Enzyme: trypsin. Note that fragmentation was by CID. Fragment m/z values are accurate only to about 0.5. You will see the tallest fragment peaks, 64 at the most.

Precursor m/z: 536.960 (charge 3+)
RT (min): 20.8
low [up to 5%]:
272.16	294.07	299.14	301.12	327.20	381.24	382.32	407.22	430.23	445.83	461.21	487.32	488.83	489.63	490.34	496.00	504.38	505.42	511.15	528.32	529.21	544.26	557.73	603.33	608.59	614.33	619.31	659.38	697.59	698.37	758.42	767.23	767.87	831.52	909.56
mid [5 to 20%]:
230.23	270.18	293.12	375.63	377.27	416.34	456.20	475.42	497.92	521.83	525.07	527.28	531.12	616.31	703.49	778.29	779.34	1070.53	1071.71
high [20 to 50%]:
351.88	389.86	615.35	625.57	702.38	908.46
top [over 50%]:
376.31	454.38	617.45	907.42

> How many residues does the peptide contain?
The peptide has 9 residues.

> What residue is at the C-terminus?
Lysine [K].

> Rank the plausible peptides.
[TMT6plex]-TVGQYEYYK[TMT6plex]
P(correct): 99%

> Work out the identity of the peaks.
y2++ = 270.18 | y3++ = 351.88 | y1 = 376.31 | y1 isotope = 377.27 | b5++ = 389.86 | y4++ = 416.34 | b2 = 430.23 | b6++ = 454.38 | b3 = 487.32 | y5++ = 497.92 | b4 = 615.35 | b4 isotope = 616.31 | b8++ = 617.45 | y3 = 702.38 | y3 isotope = 703.49 | b5 = 778.29 | b5 isotope = 779.34 | y4 = 831.52 | b6 = 907.42 | b6 isotope = 908.46 | b7 = 1070.53 | b7 isotope = 1071.71